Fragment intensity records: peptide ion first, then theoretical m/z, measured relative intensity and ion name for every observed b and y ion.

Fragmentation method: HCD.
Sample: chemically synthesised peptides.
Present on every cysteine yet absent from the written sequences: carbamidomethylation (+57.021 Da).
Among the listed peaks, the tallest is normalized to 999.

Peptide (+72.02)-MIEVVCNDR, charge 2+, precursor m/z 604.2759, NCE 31
175.119	862 [y1]
204.069	291 [b1]
290.146	165 [y2]
317.153	999 [b2]
404.189	244 [y3]
446.196	953 [b3]
446.203	5 [y7^2]
502.745	65 [y8^2]
545.264	211 [b4]
564.219	14 [y4]
644.332	20 [b5]
762.356	19 [y6]
804.363	40 [b6]
918.406	36 [b7]

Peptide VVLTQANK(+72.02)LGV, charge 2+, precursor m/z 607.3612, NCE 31
118.086	260 [y1]
175.108	999 [y2]
199.144	730 [b2]
288.192	107 [y3]
312.228	127 [b3]
413.276	15 [b4]
463.769	120 [b8^2]
541.334	28 [b5]
602.351	30 [y5]
612.372	56 [b6]
673.388	27 [y6]
726.414	67 [b7]
801.446	18 [y7]
902.494	20 [y8]
926.531	227 [b8]
1015.578	12 [y9]
1039.615	30 [b9]
1096.636	12 [b10]

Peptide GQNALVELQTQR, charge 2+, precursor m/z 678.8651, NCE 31
175.119	999 [y1]
186.087	220 [b2]
300.130	159 [b3]
371.167	86 [b4]
404.225	142 [y3]
437.243	16 [y7^2]
484.251	62 [b5]
493.785	20 [y8^2]
532.284	122 [y4]
645.368	120 [y5]
712.362	22 [b7]
774.410	245 [y6]
825.446	26 [b8]
873.479	382 [y7]
986.563	231 [y8]
1057.600	62 [y9]
1171.643	162 [y10]

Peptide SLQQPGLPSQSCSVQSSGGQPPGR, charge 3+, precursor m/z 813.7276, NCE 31
165.100	25 [y3^2]
175.119	215 [y1]
201.123	185 [b2]
213.627	33 [y4^2]
232.140	22 [y2]
329.182	449 [b3]
426.246	999 [y4]
457.241	190 [b4]
485.739	18 [y10^2]
578.789	28 [y12^2]
611.315	115 [b6]
611.326	115 [y6]
668.347	243 [y7]
724.399	254 [b7]
755.379	311 [y8]
821.452	13 [b8]
842.411	524 [y9]
858.392	226 [y17^2]
914.934	16 [y18^2]
970.470	414 [y10]
991.971	73 [y20^2]
1069.538	106 [y11]
1156.571	120 [y12]
1316.601	18 [y13]
1370.637	49 [b13]
1531.692	10 [y15]

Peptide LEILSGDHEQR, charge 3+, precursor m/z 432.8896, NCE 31
175.119	165 [y1]
243.134	855 [b2]
285.143	121 [y4^2]
303.178	225 [y2]
342.657	20 [y5^2]
356.218	74 [b3]
371.167	132 [y6^2]
414.683	858 [y7^2]
469.302	2 [b4]
471.225	654 [y8^2]
527.767	293 [y9^2]
556.334	5 [b5]
569.279	260 [y4]
592.289	126 [y10^2]
684.306	55 [y5]
741.327	235 [y6]
828.359	999 [y7]
941.444	190 [y8]

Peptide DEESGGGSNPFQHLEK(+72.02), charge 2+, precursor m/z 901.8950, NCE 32
110.071	427 [immonium H]
219.134	483 [y1]
245.077	999 [b2]
348.177	123 [y2]
374.119	353 [b3]
461.151	11 [b4]
461.261	155 [y3]
518.173	98 [b5]
575.194	32 [b6]
598.320	484 [y4]
643.312	52 [y11^2]
719.248	101 [b8]
726.378	182 [y5]
833.291	70 [b9]
873.446	124 [y6]
970.499	327 [y7]
1171.574	124 [y9]
1228.596	204 [y10]
1285.617	143 [y11]
1342.529	66 [b13]
1342.639	189 [y12]
1429.671	90 [y13]

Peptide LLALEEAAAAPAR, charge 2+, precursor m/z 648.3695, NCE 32
175.119	309 [y1]
227.175	999 [b2]
246.156	44 [y2]
278.664	4 [y6^2]
298.213	883 [b3]
343.209	410 [y3]
378.704	9 [y8^2]
411.297	38 [b4]
414.246	414 [y4]
485.283	431 [y5]
499.767	16 [y10^2]
540.339	33 [b5]
556.320	658 [y6]
627.357	615 [y7]
669.382	35 [b6]
740.419	36 [b7]
756.400	767 [y8]
811.456	12 [b8]
882.493	11 [b9]
885.442	884 [y9]
998.527	513 [y10]
1050.583	5 [b11]
1069.564	713 [y11]
1182.648	44 [y12]

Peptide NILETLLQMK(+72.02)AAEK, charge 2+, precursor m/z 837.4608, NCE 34
147.113	152 [y1]
228.134	999 [b2]
276.155	89 [y2]
341.218	355 [b3]
347.193	167 [y3]
418.230	362 [y4]
470.261	104 [b4]
571.309	108 [b5]
618.346	337 [y5]
684.393	54 [b6]
749.386	369 [y6]
877.445	321 [y7]
990.529	552 [y8]
1103.613	204 [y9]
1204.661	336 [y10]
1333.703	306 [y11]
1446.787	250 [y12]

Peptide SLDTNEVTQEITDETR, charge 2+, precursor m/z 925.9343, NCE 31
175.119	205 [y1]
201.123	288 [b2]
276.167	281 [y2]
316.150	254 [b3]
405.209	169 [y3]
417.198	75 [b4]
520.236	125 [y4]
531.241	85 [b5]
596.296	1 [y10^2]
621.284	409 [y5]
660.284	204 [b6]
734.368	338 [y6]
759.352	93 [b7]
768.363	2 [y13^2]
825.876	27 [y14^2]
860.400	11 [b8]
863.411	298 [y7]
882.418	20 [y15^2]
988.458	2 [b9]
991.469	272 [y8]
1092.517	999 [y9]
1117.501	9 [b10]
1191.585	469 [y10]
1320.628	136 [y11]
1331.633	5 [b12]
1434.671	101 [y12]
1446.659	15 [b13]
1535.718	30 [y13]
1650.745	37 [y14]
1676.750	6 [b15]

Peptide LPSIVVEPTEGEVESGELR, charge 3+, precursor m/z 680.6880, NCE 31
175.119	944 [y1]
209.126	51 [y3^2]
211.144	83 [b2]
288.203	312 [y2]
298.176	161 [b3]
345.674	15 [y6^2]
417.246	130 [y3]
474.267	245 [y4]
488.241	76 [y9^2]
510.329	283 [b5]
552.762	26 [y10^2]
561.299	648 [y5]
603.286	24 [y11^2]
609.397	140 [b6]
651.812	42 [y12^2]
690.342	999 [y6]
738.440	492 [b7]
789.410	676 [y7]
815.402	89 [y15^2]
835.492	18 [b8]
915.460	24 [y17^2]
918.453	155 [y8]
936.540	35 [b9]
975.474	630 [y9]
1122.604	30 [b11]
1205.564	44 [y11]
1251.647	74 [b12]
1530.728	17 [y14]

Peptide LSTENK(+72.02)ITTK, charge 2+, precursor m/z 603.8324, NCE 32
147.113	434 [y1]
201.123	999 [b2]
248.160	367 [y2]
302.171	31 [b3]
349.208	918 [y3]
388.729	47 [y6^2]
431.214	44 [b4]
453.251	42 [y7^2]
462.292	421 [y4]
503.774	199 [y8^2]
545.257	193 [b5]
547.290	64 [y9^2]
662.408	249 [y5]
745.373	76 [b6]
776.451	873 [y6]
858.457	41 [b7]
905.494	629 [y7]
1006.542	830 [y8]
1060.552	2 [b9]
1093.573	668 [y9]

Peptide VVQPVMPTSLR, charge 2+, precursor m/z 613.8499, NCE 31
175.119	168 [y1]
199.144	225 [b2]
287.171	56 [y5^2]
288.203	31 [y2]
327.203	190 [b3]
352.692	46 [y6^2]
375.235	12 [y3]
450.752	56 [y8^2]
476.283	15 [y4]
523.324	13 [b5]
573.336	387 [y5]
704.376	154 [y6]
751.417	20 [b7]
803.444	62 [y7]
852.465	18 [b8]
900.497	999 [y8]
1028.556	72 [y9]

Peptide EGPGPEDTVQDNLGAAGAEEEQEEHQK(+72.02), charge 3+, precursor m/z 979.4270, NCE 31
110.071	265 [y1^2]
187.071	240 [b2]
284.124	434 [b3]
341.146	639 [b4]
435.701	132 [y6^2]
500.223	145 [y7^2]
564.744	279 [y8^2]
629.265	411 [y9^2]
664.784	273 [y10^2]
682.268	129 [b7]
693.294	311 [y11^2]
728.813	860 [y12^2]
742.337	534 [y5]
764.332	271 [y13^2]
783.316	269 [b8]
792.842	457 [y14^2]
849.384	37 [y15^2]
870.395	699 [y6]
882.384	884 [b9]
906.406	429 [y16^2]
963.919	68 [y17^2]
999.438	581 [y7]
1010.443	171 [b10]
1027.948	49 [y18^2]
1077.483	361 [y19^2]
1125.469	185 [b11]
1128.480	999 [y8]
1185.520	246 [y21^2]
1239.512	411 [b12]
1257.523	581 [y9]
1298.568	85 [y23^2]
1327.078	75 [y24^2]
1328.560	542 [y10]
1352.596	15 [b13]
1385.582	886 [y11]
1456.619	699 [y12]
1527.656	244 [y13]
1584.677	584 [y14]
1811.804	47 [y16]
1926.831	40 [y17]

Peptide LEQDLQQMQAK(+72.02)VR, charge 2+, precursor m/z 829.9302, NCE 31
175.119	999 [y1]
243.134	275 [b2]
274.187	196 [y2]
371.193	221 [b3]
466.753	28 [y7^2]
474.303	25 [y3]
486.219	335 [b4]
530.782	13 [y8^2]
545.341	131 [y4]
599.304	192 [b5]
673.399	187 [y5]
693.340	183 [b11^2]
773.388	228 [y12^2]
804.440	247 [y6]
855.421	62 [b7]
932.498	433 [y7]
986.461	36 [b8]
1060.557	394 [y8]
1114.520	12 [b9]
1173.641	46 [y9]
1185.557	21 [b10]
1288.668	187 [y10]
1416.726	36 [y11]